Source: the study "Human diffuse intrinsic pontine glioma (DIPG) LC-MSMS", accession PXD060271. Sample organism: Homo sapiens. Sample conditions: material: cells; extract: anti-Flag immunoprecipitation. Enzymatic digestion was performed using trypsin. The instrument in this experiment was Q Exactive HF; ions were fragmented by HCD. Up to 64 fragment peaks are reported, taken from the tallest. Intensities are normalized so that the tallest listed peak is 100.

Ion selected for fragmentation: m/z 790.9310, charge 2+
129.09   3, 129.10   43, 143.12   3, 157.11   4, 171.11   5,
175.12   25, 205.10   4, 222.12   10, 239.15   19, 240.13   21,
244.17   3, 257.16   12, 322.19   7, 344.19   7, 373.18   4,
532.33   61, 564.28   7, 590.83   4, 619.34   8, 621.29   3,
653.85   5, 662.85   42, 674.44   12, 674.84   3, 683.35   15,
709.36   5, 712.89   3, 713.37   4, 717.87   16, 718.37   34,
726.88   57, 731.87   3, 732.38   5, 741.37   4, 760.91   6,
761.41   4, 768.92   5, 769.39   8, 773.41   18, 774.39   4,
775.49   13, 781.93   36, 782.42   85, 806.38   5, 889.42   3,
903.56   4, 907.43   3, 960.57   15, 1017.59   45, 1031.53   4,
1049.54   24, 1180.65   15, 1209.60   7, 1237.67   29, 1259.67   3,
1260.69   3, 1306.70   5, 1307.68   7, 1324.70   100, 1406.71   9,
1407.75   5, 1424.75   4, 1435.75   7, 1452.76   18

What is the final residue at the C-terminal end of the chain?
Arginine, written R.

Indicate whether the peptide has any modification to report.
Yes, namely methylation on K10.

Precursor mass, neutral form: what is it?
1579.847 Da, found by subtracting 1.00728 from the m/z and multiplying the difference by 2.

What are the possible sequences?
- KQSGYGGQTK(me)PIFR, highly likely, 90%

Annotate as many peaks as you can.
* 175.12 = y1
* 322.19 = y2
* 532.33 = y4
* 674.44 = y5
* 775.49 = y6
* 960.57 = y8
* 1017.59 = y9
* 1180.65 = y10
* 590.83 = y10++
* 1237.67 = y11
* 619.34 = y11++
* 1324.70 = y12
* 662.85 = y12++
* 1452.76 = y13
* 726.88 = y13++
* 257.16 = b2
* 344.19 = b3
* 564.28 = b5
* 806.38 = b8
* 907.43 = b9
* 1049.54 = b10
* 1259.67 = b12
* 157.11 = y1-H2O
* 1306.70 = y12-H2O
* 1307.68 = y12-NH3
* 653.85 = y12-H2O++
* 1435.75 = y13-NH3
* 717.87 = y13-H2O++
* 718.37 = y13-NH3++
* 239.15 = b2-H2O
* 240.13 = b2-NH3
* 889.42 = b9-H2O
* 1031.53 = b10-H2O
* 781.93 = prec-H2O++
* 782.42 = prec-NH3++
* 244.17 = internal-TK(me)

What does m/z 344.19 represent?
m/z 344.19, ion b3, the first 3 residues (KQS), charge 1+.

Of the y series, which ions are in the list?
y1, y2, y4, y5, y6, y8, y9, y10, y11, y12 and y13.

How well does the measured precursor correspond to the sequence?
Computed m/z 790.9308, giving +0.2 ppm error.

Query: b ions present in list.
b2, b3, b5, b8, b9, b10 and b12.